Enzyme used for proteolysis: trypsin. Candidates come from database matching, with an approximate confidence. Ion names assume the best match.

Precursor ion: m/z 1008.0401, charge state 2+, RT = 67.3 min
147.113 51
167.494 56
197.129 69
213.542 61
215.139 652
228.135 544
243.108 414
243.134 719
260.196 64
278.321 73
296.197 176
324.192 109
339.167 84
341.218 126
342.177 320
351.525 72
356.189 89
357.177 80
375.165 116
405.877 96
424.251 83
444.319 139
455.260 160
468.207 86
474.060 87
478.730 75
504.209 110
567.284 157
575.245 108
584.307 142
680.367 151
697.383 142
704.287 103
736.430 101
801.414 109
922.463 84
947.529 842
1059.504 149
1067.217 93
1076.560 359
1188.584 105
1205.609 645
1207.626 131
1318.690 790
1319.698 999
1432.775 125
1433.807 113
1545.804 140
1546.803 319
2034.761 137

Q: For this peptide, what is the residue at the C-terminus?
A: The residue is lysine (K).

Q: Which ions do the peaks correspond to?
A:
y1	147.113
y2	260.196
y4	444.319
y6	736.430
y8	947.529
y9	1076.560
y10	1205.609
y11	1318.690
y13	1545.804
b2	243.134
b5	584.307
b6	697.383
y10-NH3	1188.584
b3-H2O	324.192
b5-NH3	567.284
b6-NH3	680.367
a2	215.139
int VQ	228.135
int QN	243.108
int IVQ	341.218
int VQN	342.177
int PNY	375.165
int IVQN	455.260
int EPNY	504.209
int PNYEA	575.245
y11 iso1	1319.698

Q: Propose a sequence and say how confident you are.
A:
1. EIVQNILEEPNYEALLK [99%]